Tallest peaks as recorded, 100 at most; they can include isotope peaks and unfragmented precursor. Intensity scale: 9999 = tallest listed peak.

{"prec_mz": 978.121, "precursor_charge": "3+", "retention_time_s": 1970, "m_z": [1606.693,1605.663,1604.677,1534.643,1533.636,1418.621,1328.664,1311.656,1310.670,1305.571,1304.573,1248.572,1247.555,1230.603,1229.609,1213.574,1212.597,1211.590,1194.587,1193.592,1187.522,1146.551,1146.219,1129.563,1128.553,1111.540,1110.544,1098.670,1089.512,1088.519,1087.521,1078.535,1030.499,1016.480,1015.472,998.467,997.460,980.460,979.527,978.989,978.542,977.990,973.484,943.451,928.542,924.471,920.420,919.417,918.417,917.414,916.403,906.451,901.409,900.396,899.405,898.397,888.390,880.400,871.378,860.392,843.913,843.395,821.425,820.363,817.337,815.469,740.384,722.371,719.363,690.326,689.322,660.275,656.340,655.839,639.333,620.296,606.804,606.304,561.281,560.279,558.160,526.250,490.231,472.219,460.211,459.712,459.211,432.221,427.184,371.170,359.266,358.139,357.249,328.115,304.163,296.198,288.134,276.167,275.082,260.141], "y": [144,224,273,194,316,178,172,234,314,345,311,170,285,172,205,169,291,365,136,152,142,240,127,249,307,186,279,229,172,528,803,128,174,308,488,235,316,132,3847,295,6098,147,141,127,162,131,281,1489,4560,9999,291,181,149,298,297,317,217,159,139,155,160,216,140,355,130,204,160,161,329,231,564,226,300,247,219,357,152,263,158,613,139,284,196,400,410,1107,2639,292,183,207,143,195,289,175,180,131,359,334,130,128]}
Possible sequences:
1) WTTTPDDVVLTVADNGC[+57.0215]GIPMEQQER [secure]
PTMs: carbamidomethylation on C17
Formula: C123H194N34O45S2
Intensity explained: 65%
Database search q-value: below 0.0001
From protein: histidine kinase (asgA, Q1D8Y4)
Measured neutral mass: 2931.341 Da
Matched peaks:
260.141,a2
275.082,int GC[+57.0215]G
288.134,b2
304.163,y2
328.115,int PDD
358.139,int ADNG
371.170,b3-H2O
427.184,int PDDV
432.221,y3
459.211,y7²⁺
459.712,y7²⁺ iso1
460.211,y7²⁺ iso2
472.219,b4-H2O
490.231,b4
526.250,int PDDVV
560.279,y4
561.281,y4 iso1
639.333,int PDDVVL
689.322,y5
690.326,y5 iso1
817.337,b7
820.363,y6
898.397,b8-H2O
899.405,b8-H2O iso1
900.396,y7-NH3
916.403,b8
917.414,y7
918.417,y7 iso1
919.417,y7 iso2
920.420,y7 iso3
997.460,b9-H2O
998.467,b9-H2O iso1
1015.472,b9
1016.480,b9 iso1
1030.499,y8
1087.521,y9
1088.519,y9 iso1
1110.544,b10-H2O
1111.540,b10-H2O iso1
1128.553,b10
1129.563,b10 iso1
1211.590,b11-H2O
1212.597,b11-H2O iso1
1229.609,b11
1230.603,b11 iso1
1247.555,y10
1304.573,y11
1305.571,y11 iso1
1310.670,b12-H2O
1328.664,b12
1418.621,y12
1533.636,y13
1534.643,y13 iso1
1604.677,y14

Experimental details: Species: Myxococcus xanthus DK 1622. Sample details: strain: DK1622 background; material: cells. The proteins had been digested by trypsin. The peptide ions were fragmented by HCD; the mass spectrometer was Orbitrap Exploris 480.